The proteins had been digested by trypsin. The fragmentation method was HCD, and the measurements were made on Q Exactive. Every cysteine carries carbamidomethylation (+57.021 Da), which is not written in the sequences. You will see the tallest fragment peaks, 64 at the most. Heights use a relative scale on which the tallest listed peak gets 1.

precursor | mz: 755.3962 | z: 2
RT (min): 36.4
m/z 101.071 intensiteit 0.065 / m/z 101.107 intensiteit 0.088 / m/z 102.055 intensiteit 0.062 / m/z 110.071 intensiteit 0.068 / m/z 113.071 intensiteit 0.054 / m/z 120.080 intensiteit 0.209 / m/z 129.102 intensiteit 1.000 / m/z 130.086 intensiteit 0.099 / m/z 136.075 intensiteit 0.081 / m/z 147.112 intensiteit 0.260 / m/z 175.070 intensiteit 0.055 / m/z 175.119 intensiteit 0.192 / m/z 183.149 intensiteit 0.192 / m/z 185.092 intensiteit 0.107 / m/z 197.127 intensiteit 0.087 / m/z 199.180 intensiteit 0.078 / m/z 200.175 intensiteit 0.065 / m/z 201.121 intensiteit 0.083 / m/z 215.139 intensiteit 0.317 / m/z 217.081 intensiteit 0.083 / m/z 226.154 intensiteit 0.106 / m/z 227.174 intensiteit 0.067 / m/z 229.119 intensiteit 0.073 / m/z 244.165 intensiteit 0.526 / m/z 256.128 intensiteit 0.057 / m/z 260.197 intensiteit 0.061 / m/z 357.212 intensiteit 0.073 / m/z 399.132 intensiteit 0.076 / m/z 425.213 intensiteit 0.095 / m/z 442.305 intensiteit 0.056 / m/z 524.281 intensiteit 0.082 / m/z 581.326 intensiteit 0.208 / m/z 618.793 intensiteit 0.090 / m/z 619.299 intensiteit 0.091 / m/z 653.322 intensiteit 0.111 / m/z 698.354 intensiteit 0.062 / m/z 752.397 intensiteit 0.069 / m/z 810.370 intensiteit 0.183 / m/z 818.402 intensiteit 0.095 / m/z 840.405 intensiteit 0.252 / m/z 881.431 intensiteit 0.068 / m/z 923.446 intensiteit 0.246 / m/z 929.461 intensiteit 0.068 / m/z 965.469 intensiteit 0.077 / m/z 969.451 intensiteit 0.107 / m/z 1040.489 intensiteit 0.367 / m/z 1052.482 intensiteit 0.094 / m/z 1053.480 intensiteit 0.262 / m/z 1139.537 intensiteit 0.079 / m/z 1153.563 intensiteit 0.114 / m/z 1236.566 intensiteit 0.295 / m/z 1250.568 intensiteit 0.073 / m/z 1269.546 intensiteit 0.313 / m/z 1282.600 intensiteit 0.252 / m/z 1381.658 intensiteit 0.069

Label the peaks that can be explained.
101.107: a1; 102.055: Imm-E; 120.080: Imm-F; 129.102: y1-H2O; 130.086: y1-NH3; 147.112: y1; 200.175: a2; 260.197: y2; 357.212: b3; 581.326: y5; 840.405: y8; 929.461: b9; 969.451: y9; 1040.489: y10; 1153.563: y11; 1250.568: b12; 1282.600: y12; 1381.658: y13

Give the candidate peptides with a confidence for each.
KVEIAESGDSSFIK - almost certain
Likely co-fragmented peptide: EISEGDEVEVYSR [z=2] - 175.119: y1; 425.213: y3; 524.281: y4; 653.322: y5; 881.431: y7; 1053.480: y9; 1269.546: y11